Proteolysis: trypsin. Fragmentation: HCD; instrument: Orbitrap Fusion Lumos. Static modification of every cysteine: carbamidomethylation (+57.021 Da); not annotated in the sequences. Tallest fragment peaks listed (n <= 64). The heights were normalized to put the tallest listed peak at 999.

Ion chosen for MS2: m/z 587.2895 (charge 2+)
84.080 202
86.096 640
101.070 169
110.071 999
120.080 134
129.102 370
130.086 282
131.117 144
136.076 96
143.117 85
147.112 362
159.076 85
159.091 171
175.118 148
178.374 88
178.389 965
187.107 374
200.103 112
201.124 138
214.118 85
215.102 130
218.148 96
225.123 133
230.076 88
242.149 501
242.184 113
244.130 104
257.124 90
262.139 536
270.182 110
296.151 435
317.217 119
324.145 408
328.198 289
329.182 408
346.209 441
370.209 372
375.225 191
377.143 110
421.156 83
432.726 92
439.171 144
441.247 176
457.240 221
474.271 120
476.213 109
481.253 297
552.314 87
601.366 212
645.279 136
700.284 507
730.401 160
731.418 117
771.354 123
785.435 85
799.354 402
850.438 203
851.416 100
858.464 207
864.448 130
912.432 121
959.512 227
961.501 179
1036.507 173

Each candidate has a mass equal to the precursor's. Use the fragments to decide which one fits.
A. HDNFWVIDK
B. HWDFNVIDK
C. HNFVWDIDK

Selected: B, HWDFNVIDK. How many b and y ions does each candidate match? 7 for A, 10 for B and 6 for C.

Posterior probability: 99%
Peak annotations:
K-NH3 immonium 84.080
L/I immonium 86.096
H immonium 110.071
F immonium 120.080
y1-H2O 129.102
y1-NH3 130.086
y1 147.112
W immonium 159.091
y2-H2O 244.130
y2 262.139
a2 296.151
b2 324.145
y3 375.225
internal-DFN 377.143
b3-H2O 421.156
b3 439.171
internal-FNVI 474.271
internal-DFNV 476.213
b5 700.284
a6 771.354
b6 799.354
y7 850.438
b7 912.432
y8 1036.507